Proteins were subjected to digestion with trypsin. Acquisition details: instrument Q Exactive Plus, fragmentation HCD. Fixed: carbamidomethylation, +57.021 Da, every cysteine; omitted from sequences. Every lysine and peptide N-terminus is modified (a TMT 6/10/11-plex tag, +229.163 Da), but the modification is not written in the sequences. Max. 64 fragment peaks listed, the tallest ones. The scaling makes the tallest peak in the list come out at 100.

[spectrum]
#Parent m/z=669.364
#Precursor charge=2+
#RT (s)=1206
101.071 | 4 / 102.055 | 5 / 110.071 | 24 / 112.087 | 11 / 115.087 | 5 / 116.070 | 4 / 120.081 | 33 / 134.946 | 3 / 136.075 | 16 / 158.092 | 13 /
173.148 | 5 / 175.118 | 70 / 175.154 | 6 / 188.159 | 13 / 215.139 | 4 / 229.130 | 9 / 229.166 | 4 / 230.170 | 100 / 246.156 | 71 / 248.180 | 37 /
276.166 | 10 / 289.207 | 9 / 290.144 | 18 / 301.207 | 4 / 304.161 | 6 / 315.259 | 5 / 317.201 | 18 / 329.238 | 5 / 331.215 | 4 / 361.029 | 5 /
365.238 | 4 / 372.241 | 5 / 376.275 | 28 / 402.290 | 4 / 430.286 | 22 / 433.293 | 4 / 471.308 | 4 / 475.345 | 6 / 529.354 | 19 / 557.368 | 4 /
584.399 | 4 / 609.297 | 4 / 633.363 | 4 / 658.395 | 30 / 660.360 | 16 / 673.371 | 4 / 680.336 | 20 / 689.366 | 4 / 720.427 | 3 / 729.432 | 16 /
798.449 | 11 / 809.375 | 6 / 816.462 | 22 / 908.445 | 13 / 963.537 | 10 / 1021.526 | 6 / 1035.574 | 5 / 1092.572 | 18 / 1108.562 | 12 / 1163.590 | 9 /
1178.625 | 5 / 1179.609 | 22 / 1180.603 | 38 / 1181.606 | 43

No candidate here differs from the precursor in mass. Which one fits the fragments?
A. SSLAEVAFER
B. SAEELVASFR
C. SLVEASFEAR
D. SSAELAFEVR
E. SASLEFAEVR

It's C: SLVEASFEAR.

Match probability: 99%
Fragment assignments:
- 102.055: Imm-E
- 112.087: Imm-R-NH3
- 120.081: Imm-F
- 158.092: y(1)-NH3+
- 175.118: y(1)+
- 229.130: y(2)-NH3+
- 230.170: whole tag
- 246.156: y(2)+
- 289.207: a(1)+
- 317.201: b(1)+
- 402.290: a(2)+
- 430.286: b(2)+
- 529.354: b(3)+
- 609.297: y(5)+
- 658.395: b(4)+
- 660.360: parent-H2O++
- 680.336: y(6)+
- 729.432: b(5)+
- 798.449: b(6)-H2O+
- 809.375: y(7)+
- 816.462: b(6)+
- 908.445: y(8)+
- 963.537: b(7)+
- 1021.526: y(9)+
- 1092.572: b(8)+